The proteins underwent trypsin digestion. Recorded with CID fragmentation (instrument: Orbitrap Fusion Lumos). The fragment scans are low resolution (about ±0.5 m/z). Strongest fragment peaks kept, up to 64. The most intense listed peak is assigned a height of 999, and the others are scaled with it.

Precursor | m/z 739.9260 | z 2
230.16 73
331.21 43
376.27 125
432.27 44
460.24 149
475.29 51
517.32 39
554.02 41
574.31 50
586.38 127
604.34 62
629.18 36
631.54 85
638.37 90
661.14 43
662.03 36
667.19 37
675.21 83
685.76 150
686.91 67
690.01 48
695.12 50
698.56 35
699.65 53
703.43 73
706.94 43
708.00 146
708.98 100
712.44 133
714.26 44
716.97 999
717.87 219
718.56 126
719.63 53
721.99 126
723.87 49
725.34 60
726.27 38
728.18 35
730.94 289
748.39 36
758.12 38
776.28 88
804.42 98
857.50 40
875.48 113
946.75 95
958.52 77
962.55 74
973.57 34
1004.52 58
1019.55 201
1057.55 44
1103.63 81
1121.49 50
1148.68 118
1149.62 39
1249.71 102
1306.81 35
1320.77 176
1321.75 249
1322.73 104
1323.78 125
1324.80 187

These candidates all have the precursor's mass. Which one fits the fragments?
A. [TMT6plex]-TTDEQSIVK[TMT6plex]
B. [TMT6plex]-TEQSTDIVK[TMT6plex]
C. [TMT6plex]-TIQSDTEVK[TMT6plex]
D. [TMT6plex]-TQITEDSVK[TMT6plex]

(B)
Totals of matched b and y ions: 9 for A, 12 for B, 8 for C and 6 for D.

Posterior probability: 98%
Assignments: {"730.94": "parent-H2O++", "1019.55": "y7", "460.24": "b2", "376.27": "y1", "1148.68": "y8", "804.42": "y5", "776.28": "b5", "675.21": "b4", "1103.63": "b8", "703.43": "y4", "1004.52": "b7", "475.29": "y2", "432.27": "a2", "331.21": "b1", "1149.62": "y8 iso1", "748.39": "a5"}